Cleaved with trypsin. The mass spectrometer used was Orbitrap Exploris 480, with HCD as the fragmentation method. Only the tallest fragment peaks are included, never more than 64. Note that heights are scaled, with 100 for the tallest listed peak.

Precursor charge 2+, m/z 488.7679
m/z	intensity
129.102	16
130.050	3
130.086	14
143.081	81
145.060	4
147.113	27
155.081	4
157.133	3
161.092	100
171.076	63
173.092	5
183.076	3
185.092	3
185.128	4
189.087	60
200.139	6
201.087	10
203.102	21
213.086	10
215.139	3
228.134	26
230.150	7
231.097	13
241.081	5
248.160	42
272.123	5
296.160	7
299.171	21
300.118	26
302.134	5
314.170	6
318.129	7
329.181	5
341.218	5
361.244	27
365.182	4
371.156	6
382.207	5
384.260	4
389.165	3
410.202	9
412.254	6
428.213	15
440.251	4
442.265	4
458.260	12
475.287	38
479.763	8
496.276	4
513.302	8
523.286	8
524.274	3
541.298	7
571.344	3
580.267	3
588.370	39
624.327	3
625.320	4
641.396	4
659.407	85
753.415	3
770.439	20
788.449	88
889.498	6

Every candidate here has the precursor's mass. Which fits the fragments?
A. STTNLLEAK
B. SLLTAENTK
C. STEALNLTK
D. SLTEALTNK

Option C.

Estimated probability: 0.99
Peak annotations: y_1-18 (129.102); y_1-17 (130.086); y_1 (147.113); internal-AL-28 (157.133); a_2 (161.092); b_2-18 (171.076); internal-EA-28 (173.092); internal-EA-18 (183.076); internal-AL (185.128); b_2 (189.087); internal-LN-28 (200.139); internal-EA (201.087); internal-TE-28 (203.102); internal-TE-18 (213.086); internal-LT (215.139); internal-LN (228.134); y_2-18 (230.150); internal-TE (231.097); y_2 (248.160); internal-EAL-18 (296.160); internal-ALN (299.171); b_3-18 (300.118); internal-TEA (302.134); internal-EAL (314.170); b_3 (318.129); internal-NLT (329.181); internal-LNL (341.218); y_3 (361.244); b_4-18 (371.156); b_4 (389.165); internal-ALNL (412.254); internal-EALN (428.213); internal-LNLT (442.265); y_4-17 (458.260); y_4 (475.287); p-18^2+ (479.763); y_5-17 (571.344); y_5 (588.370); y_6-18 (641.396); y_6 (659.407); y_7-18 (770.439); y_7 (788.449); y_8 (889.498)